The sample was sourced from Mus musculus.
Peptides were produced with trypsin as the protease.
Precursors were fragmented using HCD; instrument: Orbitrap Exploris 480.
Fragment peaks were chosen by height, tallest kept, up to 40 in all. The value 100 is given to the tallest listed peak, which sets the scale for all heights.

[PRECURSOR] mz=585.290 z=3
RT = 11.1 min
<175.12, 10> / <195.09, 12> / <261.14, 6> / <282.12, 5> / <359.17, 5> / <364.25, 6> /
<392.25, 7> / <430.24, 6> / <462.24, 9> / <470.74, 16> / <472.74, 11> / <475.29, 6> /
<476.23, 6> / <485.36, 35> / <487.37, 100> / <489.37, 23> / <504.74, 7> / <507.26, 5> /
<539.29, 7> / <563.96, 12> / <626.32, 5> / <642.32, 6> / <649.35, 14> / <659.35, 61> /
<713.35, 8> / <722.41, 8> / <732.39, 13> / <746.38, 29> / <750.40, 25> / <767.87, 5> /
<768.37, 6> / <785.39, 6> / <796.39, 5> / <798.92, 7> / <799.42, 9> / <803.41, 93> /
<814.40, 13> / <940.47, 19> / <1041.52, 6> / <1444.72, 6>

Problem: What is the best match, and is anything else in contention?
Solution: [TMTpro]-SM[Oxidation]SSTHGSPSVNSR (confident, 99%)

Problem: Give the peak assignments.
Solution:
ion	m/z
y1	175.12
y6	659.35
y7	746.38
y8	803.41
y9	940.47
y9^2	470.74
y10	1041.52
b1	392.25
b2	539.29
b3	626.32
b4	713.35
b5	814.40
b6^2	476.23
b7^2	504.74
y3-17	359.17
y6-17	642.32
y8-18	785.39
b2-64	475.29
b4-64	649.35
b5-64	750.40
b5-18	796.39
a1	364.25
precursor-64^3	563.96
internal HG	195.09
internal HGS	282.12

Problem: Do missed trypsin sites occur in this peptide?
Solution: Zero missed sites.